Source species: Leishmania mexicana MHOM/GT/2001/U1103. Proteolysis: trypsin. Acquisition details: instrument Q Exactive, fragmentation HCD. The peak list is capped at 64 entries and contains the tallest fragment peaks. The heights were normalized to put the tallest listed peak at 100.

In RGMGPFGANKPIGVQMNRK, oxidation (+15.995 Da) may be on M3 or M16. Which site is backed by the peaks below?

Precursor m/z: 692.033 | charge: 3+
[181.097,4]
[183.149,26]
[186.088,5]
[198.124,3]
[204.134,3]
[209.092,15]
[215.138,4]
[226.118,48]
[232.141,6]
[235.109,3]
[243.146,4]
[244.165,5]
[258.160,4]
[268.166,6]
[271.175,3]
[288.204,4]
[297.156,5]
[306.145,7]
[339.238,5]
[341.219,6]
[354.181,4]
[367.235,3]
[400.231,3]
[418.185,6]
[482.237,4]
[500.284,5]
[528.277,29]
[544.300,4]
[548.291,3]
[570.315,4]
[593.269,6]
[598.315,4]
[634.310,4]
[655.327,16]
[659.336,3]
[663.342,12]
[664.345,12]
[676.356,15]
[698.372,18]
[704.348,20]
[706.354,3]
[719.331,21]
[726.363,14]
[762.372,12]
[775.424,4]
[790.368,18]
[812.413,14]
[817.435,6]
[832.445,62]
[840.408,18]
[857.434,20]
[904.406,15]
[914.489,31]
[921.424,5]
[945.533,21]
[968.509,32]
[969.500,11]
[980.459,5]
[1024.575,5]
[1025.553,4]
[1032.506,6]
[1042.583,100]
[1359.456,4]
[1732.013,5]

The modification is located at M3, i.e. RGM[Oxidation]GPFGANKPIGVQMNRK. With the modification on M3 there is a fit to y7 at 832.445, y8 at 945.533 and y9 at 1042.583; with it on M16 there is not.

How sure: 99%
Fragment matches:
676.356 y5
775.424 y6 +V
832.445 y7 +G
945.533 y8 +I
1042.583 y9 +P
418.185 b4
719.331 b7 +PFG
790.368 b8 +A
904.406 b9 +N
1032.506 b10 +K
400.231 y3-NH3
659.336 y5-NH3
1025.553 y9-NH3
655.327 b7-CH4SO
726.363 b8-CH4SO
840.408 b9-CH4SO
968.509 b10-CH4SO
762.372 a8
268.166 int. PIG
339.238 int. KPI
367.235 int. PIGV